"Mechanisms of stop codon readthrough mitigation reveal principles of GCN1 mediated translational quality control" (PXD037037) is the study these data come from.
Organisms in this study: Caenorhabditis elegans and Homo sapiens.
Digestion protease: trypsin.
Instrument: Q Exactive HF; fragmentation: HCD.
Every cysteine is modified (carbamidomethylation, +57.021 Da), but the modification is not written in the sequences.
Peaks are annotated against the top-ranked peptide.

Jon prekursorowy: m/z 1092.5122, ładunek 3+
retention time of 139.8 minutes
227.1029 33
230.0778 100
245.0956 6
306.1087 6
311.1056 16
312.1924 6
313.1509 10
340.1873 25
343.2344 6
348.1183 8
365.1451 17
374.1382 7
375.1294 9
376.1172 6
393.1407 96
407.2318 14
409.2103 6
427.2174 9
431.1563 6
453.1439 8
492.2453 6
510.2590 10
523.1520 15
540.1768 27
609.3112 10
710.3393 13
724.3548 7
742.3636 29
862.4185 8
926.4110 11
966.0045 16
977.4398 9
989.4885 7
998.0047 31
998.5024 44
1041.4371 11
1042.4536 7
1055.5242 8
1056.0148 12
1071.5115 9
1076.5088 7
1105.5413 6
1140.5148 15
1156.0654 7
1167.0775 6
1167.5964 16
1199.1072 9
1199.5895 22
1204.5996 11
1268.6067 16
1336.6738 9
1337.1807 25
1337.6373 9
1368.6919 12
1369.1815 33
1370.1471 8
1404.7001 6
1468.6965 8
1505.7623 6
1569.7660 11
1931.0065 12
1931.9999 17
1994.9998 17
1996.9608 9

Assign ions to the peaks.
{"227.10": "internal PE", "230.08": "b2+", "245.10": "internal M(ox)P", "311.11": "internal YM(ox)", "313.15": "internal PSQ", "340.19": "internal PEI", "343.23": "y3-CH4SO+", "365.15": "a3+", "374.14": "internal M(ox)PE", "375.13": "b3-H2O+", "376.12": "b3-NH3+", "393.14": "b3+", "407.23": "y3+", "427.22": "internal PEIS", "523.15": "b4-NH3+", "540.18": "b4+", "710.34": "y6+", "862.42": "y8-CH4SO+", "926.41": "y8+", "966.00": "y18-CH4SO++", "977.44": "y9-CH4SO+", "989.49": "y18-NH3++", "998.00": "y18++", "998.50": "y18++ 13C", "1041.44": "y9+", "1055.52": "y19++", "1076.51": "y10-CH4SO+", "1140.51": "y10+", "1199.11": "y22++", "1268.61": "y11+", "1336.67": "y25-CH4SO++", "1337.18": "y25-CH4SO++ 13C", "1368.69": "y25++", "1468.70": "y13+", "1505.76": "y14-CH4SO+", "1569.77": "y14+", "1931.01": "y18-CH4SO+", "1932.00": "y18-CH4SO+ 13C", "1995.00": "y18+"}

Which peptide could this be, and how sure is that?
1. DNYM(ox)PEISTVDPSQLTSIKVDTDTSDM(ox)LK	high

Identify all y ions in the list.
y3, y6, y8, y9, y10, y11, y13, y14, y18, y19, y22 and y25.

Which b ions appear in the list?
b2, b3 and b4.